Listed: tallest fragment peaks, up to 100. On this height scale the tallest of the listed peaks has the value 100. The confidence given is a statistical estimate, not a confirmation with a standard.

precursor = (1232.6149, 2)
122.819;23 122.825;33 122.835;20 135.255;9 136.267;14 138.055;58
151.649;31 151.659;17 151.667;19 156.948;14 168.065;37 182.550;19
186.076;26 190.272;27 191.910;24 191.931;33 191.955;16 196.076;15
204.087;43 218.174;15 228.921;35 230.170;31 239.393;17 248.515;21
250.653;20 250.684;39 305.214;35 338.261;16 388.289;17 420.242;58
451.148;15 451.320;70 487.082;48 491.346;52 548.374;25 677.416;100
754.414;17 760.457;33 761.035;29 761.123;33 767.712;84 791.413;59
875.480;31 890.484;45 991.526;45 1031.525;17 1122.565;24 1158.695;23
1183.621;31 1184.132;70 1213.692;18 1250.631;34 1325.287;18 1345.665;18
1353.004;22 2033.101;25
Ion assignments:
305.214 cleaved tag
420.242 b1
451.320 y1
677.416 y3
760.457 y4-H3PO4
791.413 b4
875.480 y5-H3PO4
890.484 b5
991.526 b6
1122.565 b7
1183.621 p-H3PO4^2+
1184.132 p-H3PO4^2+ 13C
1250.631 b8
What it could be:
  (+304.21)-DLEEVTMQLQDT(+79.97)PEK(+304.21) - 0.99
Calculated monoisotopic mass: 2463.2101 Da | Precursor mass error: +2.1 ppm | Bonds covered: 8 of 14 | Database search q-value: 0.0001 | From protein: Gamma-aminobutyric acid type B receptor subunit 2 (Gabbr2, Q80T41) | Position in protein: 807-821 | Protein's organism: Mus musculus | Neutral mass: 2463.215 Da | Order not shown by the fragments: L2-E4, L9-T12, P13-E14

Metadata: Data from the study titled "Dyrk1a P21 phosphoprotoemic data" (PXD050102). organism=Mus musculus. Sample details: material: whole brain; time: postnatal day 21; extract: phosphopeptide immunoaffinity enrichment. The protein sample was treated with trypsin for digestion. Fragmentation was carried out by HCD, with Orbitrap Fusion as the instrument.